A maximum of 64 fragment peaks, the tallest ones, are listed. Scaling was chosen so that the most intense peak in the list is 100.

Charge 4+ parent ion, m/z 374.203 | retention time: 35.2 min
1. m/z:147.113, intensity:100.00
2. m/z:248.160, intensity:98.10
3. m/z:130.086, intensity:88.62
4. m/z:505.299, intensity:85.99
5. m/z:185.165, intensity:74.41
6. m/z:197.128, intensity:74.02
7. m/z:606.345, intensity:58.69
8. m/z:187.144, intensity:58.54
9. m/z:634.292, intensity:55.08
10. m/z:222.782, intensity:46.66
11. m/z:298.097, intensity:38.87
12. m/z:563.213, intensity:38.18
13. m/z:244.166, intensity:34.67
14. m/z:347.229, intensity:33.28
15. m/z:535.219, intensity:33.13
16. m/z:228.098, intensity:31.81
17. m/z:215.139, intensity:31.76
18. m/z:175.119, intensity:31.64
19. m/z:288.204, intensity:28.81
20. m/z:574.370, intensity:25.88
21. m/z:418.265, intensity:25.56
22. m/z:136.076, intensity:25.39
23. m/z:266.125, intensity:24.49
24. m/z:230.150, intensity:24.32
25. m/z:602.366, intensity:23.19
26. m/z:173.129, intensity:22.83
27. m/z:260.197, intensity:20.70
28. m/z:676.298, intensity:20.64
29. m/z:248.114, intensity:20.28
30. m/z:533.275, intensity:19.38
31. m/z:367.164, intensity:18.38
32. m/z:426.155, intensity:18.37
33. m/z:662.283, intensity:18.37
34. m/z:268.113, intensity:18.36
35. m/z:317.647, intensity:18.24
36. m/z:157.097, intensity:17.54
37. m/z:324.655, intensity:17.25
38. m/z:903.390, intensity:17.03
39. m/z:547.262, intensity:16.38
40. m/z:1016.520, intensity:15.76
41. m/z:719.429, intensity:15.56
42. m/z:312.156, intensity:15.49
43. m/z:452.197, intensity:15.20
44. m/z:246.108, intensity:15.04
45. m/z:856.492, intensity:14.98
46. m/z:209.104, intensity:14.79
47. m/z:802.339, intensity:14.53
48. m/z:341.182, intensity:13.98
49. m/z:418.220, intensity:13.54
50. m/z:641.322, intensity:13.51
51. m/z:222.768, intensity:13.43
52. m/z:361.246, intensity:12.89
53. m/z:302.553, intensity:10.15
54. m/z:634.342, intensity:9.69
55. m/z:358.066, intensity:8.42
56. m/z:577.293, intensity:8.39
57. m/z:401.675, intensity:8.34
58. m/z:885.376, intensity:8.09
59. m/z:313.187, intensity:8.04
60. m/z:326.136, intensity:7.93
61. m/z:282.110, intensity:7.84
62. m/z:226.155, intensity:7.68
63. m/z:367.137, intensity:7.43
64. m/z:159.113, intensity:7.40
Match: LVGAHC[Carbamidomethyl]HLGSTITK
Assignment confidence: 99%
Elemental formula: C64H108N20O19S
Calculated mass: 1492.7820 Da
Matched intensity: 35%
Cleavages seen: 9 of 13
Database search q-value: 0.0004
Source protein: diaminopimelate decarboxylase (KK1_010118, A0A151TUY1)
Protein positions: 261-274
Annotated peaks: y1-NH3 130.09, y1 147.11, a2 185.17, internal GST-H2O 228.10, y2-H2O 230.15, internal GST 246.11, y2 248.16, internal GAH 266.13, y3 361.25, internal GAHC[Carbamidomethyl] 426.16, y10 2+ 577.29, y6 606.35, y12 2+ 641.32, y7 719.43, y8 856.49, y9 1016.52

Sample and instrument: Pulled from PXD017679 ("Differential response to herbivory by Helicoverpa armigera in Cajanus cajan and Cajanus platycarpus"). Species of origin: Cajanus cajan. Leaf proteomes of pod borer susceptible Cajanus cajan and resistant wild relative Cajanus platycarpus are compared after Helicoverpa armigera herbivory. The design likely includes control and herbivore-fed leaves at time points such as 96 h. Recorded for this sample: material: leaf. Enzymatic digestion was performed using trypsin. Acquisition instrument: Q Exactive HF.